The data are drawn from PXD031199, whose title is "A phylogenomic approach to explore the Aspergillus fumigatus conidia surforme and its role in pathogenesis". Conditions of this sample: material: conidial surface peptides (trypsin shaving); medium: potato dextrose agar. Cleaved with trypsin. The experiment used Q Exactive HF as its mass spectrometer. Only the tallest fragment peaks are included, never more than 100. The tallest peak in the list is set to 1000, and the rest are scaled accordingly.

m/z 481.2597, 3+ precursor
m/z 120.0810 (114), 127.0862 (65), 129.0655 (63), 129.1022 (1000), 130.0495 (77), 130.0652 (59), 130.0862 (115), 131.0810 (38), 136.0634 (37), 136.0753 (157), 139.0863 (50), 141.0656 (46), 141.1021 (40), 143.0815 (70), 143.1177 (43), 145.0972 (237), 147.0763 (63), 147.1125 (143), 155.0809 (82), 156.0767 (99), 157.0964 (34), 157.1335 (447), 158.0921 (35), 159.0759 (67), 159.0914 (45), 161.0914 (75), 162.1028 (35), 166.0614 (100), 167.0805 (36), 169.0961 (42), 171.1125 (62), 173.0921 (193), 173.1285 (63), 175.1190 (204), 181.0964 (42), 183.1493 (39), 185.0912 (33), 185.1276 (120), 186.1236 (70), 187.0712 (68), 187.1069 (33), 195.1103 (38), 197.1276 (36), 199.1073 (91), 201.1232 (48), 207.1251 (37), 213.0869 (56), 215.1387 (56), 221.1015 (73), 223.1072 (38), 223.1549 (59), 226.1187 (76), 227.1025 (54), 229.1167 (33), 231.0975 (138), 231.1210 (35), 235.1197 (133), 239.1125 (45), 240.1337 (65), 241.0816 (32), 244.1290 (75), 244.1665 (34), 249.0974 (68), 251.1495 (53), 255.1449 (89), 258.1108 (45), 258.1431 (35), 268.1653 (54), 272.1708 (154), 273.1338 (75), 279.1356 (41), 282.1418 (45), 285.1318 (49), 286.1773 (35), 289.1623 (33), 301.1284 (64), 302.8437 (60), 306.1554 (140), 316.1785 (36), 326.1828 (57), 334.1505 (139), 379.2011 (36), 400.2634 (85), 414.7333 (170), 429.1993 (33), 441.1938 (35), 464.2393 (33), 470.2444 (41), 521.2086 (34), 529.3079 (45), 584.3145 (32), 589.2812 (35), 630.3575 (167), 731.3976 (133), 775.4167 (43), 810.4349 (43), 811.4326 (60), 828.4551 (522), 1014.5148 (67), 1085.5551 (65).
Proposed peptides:
  AITAAGEPTTEKPR | 99%
Mods: none; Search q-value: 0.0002; Measured neutral mass: 1440.757 Da; Stretches of unproven order: A1-I2, G6-E7
Matched peaks:
| m/z | ion |
|---|---|
| 175.12 | y1 |
| 272.17 | y2 |
| 400.26 | y3 |
| 529.31 | y4 |
| 630.36 | y5 |
| 731.40 | y6 |
| 828.46 | y7 |
| 414.73 | y7^2 |
| 1014.51 | y9 |
| 1085.56 | y10 |
| 185.13 | b2 |
| 286.18 | b3 |
| 158.09 | y1-NH3 |
| 255.14 | y2-NH3 |
| 810.43 | y7-H2O |
| 811.43 | y7-NH3 |
| 470.24 | y8-H2O^2 |
| 268.17 | b3-H2O |
| 157.13 | a2 |
| 226.12 | internal TAA-H2O |
| 244.13 | internal TAA |
| 429.20 | internal EPTT |